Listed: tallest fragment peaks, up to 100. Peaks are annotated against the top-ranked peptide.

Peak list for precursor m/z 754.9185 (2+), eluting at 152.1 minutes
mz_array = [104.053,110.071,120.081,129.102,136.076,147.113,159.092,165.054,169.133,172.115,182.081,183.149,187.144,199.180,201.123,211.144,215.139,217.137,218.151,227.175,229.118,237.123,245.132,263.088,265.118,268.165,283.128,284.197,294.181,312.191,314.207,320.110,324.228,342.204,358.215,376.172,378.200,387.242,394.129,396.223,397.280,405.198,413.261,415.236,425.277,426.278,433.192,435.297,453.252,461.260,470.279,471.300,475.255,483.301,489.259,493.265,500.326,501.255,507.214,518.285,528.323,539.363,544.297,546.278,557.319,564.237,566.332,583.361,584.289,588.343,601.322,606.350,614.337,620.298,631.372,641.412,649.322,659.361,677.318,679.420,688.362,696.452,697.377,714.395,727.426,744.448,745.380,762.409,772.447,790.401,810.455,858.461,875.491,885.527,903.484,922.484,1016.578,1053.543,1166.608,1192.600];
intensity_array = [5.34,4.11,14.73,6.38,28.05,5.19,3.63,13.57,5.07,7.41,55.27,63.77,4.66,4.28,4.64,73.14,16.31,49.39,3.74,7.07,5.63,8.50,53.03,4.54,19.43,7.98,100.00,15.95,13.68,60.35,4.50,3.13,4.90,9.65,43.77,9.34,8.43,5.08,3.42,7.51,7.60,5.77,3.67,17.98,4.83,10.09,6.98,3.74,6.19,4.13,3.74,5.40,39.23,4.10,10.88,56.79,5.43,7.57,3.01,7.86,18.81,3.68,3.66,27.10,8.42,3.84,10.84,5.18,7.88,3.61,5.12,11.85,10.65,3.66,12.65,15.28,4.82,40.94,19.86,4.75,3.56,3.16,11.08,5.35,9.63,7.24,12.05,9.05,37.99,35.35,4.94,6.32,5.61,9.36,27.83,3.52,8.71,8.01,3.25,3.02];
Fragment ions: 104.053 (Imm-M), 136.076 (Imm-Y), 182.081 (y1+), 183.149 (LP-CO internal), 187.144 (LT-CO internal), 199.180 (LL-CO internal), 211.144 (LP internal), 215.139 (LT internal), 217.137 (a2+), 227.175 (LL internal), 245.132 (b2+), 263.088 (MM internal), 265.118 (y2-H2O+), 283.128 (y2+), 284.197 (GLL internal), 294.181 (PLT-H2O internal), 312.191 (PLT internal), 320.110 (MMG internal), 324.228 (LLP internal), 358.215 (b3+), 376.172 (LMM internal), 378.200 (y3-H2O+), 397.280 (GLLL internal), 415.236 (MGLL internal), 425.277 (LPLT internal), 433.192 (LMMG internal), 461.260 (a4+), 475.255 (y4-H2O+), 489.259 (b4+), 493.265 (y4+), 588.343 (y5-H2O+), 606.350 (y5+), 620.298 (b5+), 649.322 (a6+), 677.318 (b6+), 762.409 (a7+), 790.401 (b7+), 875.491 (a8+), 903.484 (b8+), 1016.578 (b9+)
Candidate: MLLMMGLLLPLTY
Confidence: 99%
Alternative assignments: -
Theoretical neutral mass: 1507.8216 Da; Intensity explained: 65%; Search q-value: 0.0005; Organism: Mus musculus; Cleavage: one end was not made by the enzyme

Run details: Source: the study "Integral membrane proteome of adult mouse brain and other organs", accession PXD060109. The sample was sourced from Mus musculus. Conditions of this sample: genotype: wild type; material: heart; extract: integral membrane fraction (carbonate-extracted); time: adult. Proteolytic enzyme: trypsin.